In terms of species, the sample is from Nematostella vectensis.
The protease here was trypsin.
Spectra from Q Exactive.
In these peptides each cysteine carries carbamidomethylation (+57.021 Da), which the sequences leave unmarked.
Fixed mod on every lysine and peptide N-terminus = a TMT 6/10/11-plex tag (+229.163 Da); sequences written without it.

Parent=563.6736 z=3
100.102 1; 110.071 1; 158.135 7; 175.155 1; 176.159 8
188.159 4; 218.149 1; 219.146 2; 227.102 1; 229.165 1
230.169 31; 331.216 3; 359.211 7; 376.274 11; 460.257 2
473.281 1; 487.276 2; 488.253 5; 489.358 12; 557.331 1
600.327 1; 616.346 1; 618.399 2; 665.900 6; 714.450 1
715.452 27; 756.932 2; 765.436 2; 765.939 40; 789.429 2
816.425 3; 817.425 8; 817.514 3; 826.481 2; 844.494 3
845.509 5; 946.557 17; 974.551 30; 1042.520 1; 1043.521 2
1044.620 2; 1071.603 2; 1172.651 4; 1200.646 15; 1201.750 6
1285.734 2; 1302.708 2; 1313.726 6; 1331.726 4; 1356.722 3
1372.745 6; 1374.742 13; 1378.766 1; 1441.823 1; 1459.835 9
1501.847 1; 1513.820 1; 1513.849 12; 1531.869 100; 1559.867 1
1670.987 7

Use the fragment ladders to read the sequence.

Given a precursor m/z of 563.6736 and a charge of 3+, the neutral mass equals 1687.999 Da.

The y ladder begins at 19.018 (water plus a proton) and is read from the C-terminus:
y1 376.274: +357.256 = K(+229.16)
y2 489.358: +113.084 = L/I
y3 618.399: +129.041 = E
y4 715.452: +97.053 = P
y5 844.494: +129.042 = E
y6 1201.750: +357.256 = K(+229.16)
Difference between MH+ and the last y ion: 487.26 = tentatively E + E, after taking off the terminal +229.16

b series (read from the N-terminus; start 1.007, a proton):
b1 359.211: +358.204 = E with the terminal +229.16
b2 488.253: +129.042 = E
b3 845.509: +357.256 = K(+229.16)
b4 974.551: +129.042 = E
b5 1071.603: +97.052 = P
b6 1200.646: +129.043 = E
b7 1313.726: +113.080 = L/I
Final b -> MH+ less water: 357.27 = K(+229.16)

The peptide matched here is EEKEPELK; its mass is calculated as 1687.996 Da. Caveat: nothing in these steps tells L from I.

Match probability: 99%
Identified fragments:
intact tag	230.169
a1+	331.216
b1+	359.211
y1+	376.274
a2+	460.257
b2+	488.253
y2+	489.358
internal-EKE	616.346
y3+	618.399
y7++	665.900
y4+	715.452
a3+	817.514
y5-H2O+	826.481
y5+	844.494
b3+	845.509
a4+	946.557
b4+	974.551
b5+	1071.603
a6+	1172.651
b6+	1200.646
y6+	1201.750
a7+	1285.734
b7+	1313.726